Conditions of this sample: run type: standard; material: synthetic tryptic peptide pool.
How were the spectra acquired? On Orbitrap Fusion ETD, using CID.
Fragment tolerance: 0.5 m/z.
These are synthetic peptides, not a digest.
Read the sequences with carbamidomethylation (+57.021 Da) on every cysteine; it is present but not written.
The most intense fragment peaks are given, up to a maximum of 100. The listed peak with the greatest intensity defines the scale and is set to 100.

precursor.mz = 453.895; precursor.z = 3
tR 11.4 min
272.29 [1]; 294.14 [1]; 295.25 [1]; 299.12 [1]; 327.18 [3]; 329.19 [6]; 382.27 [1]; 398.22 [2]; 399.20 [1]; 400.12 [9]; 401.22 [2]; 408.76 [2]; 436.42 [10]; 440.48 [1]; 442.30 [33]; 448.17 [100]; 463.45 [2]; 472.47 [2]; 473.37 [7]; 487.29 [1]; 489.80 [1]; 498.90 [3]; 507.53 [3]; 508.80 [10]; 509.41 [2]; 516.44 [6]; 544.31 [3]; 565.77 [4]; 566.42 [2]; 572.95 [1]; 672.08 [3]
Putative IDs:
1) QTVSREDGSAGPR	99%
Matched intensity: 53% | Cleavages seen: 3 of 12 | Precursor neutral mass: 1358.663 Da | Residues whose order the peaks leave open: Q1-T2, V3-D7, G8-S9, A10-R13
Fragment assignments: 400.12 y4; 544.31 y6 +GS; 565.77 y11^2+; 398.22 b4-H2O; 448.17 prec-H2O^3+; 401.22 y4 13C